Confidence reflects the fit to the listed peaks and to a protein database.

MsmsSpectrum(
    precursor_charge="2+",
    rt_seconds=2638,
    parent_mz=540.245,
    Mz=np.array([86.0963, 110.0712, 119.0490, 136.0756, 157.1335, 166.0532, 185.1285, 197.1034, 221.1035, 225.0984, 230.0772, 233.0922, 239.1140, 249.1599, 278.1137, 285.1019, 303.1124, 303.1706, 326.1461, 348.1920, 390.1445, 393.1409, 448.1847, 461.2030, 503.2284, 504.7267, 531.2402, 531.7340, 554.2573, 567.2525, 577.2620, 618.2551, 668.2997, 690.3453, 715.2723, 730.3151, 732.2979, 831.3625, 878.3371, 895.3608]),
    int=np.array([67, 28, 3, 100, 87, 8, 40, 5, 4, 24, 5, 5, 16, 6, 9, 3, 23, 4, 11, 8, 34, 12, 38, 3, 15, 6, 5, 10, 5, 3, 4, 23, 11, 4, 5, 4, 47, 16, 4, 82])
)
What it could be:
#1 ALYNDISHM(ox): 0.99
Modifications: oxidation on M9
Molecular formula: C46H70N12O16S
Backbone bonds with an ion: 8 of 8
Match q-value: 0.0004
Taxon: Homo sapiens
Observed mass: 1078.475 Da
Peak annotations:
166.0532 y1
303.1124 y2
390.1445 y3
503.2284 y4
618.2551 y5
732.2979 y6
895.3608 y7
448.1847 y7²⁺
504.7267 y8²⁺
185.1285 b2
348.1920 b3
577.2620 b5
690.3453 b6
239.1140 y2-CH4SO
285.1019 y2-H2O
326.1461 y3-CH4SO
554.2573 y5-CH4SO
668.2997 y6-CH4SO
715.2723 y6-NH3
831.3625 y7-CH4SO
878.3371 y7-NH3
157.1335 a2
531.2402 precursor-H2O²⁺
531.7340 precursor-NH3²⁺
197.1034 int SH-CO
225.0984 int SH
230.0772 int ND
278.1137 int YN
393.1409 int YND
86.0963 immonium L/I
110.0712 immonium H
136.0756 immonium Y

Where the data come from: The origin of the sample is Homo sapiens. Experimental condition: run type: fraction series; strain: SK-N-MC expressing HLA-A*02:01; material: cells; health: Ewing sarcoma; treatment: interferon gamma; dose: 100 IU/mL; time: 24 h; extract: HLA class I peptides (bb7.2 immunoprecipitation); fraction: 10. The peptides were not produced by a protease digestion step. Precursors were fragmented using HCD; instrument: Orbitrap Fusion.